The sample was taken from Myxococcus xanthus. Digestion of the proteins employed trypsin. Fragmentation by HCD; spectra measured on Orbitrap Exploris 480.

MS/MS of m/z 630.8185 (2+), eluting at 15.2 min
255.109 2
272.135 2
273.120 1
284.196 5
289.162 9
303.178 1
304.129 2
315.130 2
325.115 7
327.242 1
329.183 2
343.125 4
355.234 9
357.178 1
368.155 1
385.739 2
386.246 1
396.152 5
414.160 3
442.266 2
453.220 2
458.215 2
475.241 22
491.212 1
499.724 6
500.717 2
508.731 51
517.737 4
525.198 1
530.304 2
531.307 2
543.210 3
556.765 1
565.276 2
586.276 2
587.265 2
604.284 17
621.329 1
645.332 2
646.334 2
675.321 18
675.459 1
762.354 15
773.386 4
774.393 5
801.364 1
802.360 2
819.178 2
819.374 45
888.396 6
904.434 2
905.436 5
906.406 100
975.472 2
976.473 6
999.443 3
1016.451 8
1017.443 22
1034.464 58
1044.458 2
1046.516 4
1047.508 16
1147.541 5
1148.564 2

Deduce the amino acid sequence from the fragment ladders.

The precursor is at m/z 630.8185, its charge is 2+, and its neutral mass is 1259.622 Da.

y series read C-terminus first; origin at water plus a proton (19.018):
y2 289.162: +270.144 = a gap that could be N + R
y3 475.241: +186.079 = W
y4 604.284: +129.043 = E
y5 675.321: +71.037 = A
y6 762.354: +87.033 = S
y7 819.374: +57.020 = G
y8 906.406: +87.032 = S
y9 1034.464: +128.058 = Q
y10 1147.541: +113.077 = L/I
Final y -> MH+: 113.09 = L/I

Take a proton (1.007) as the start and read the b series from the N-terminus:
b ion 355.234: +354.227 = an unresolved gap
b ion 442.266: +87.032 = S

Partial sequence: LLQSGSAEW[270.144]. I and L are not distinguished.

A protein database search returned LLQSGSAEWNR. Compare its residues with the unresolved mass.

Gap 270.144 -> NR (270.144)
The peptide's calculated mass is 1259.626 Da.

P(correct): 0.99
Annotation: internal QSG-H2O 255.109, y2-NH3 272.135, internal QSG 273.120, y2 289.162, a3 327.242, internal LQS 329.183, b3 355.234, b4 442.266, y3-NH3 458.215, y3 475.241, y9-H2O^2 508.731, y9^2 517.737, y10-H2O^2 565.276, y4-H2O 586.276, y4 604.284, y5 675.321, y6 762.354, y7-H2O 801.364, y7 819.374, y8-H2O 888.396, y8 906.406, y9-H2O 1016.451, y9-NH3 1017.443, y9 1034.464, y10 1147.541
Likely co-fragmented peptide: LVAAMQDNIQR, charge 2, m/z 629.83; its peaks: b3 284.196, y2 303.178, y4 530.304, y5 645.332, y6 773.386, y7 904.434, y8 975.472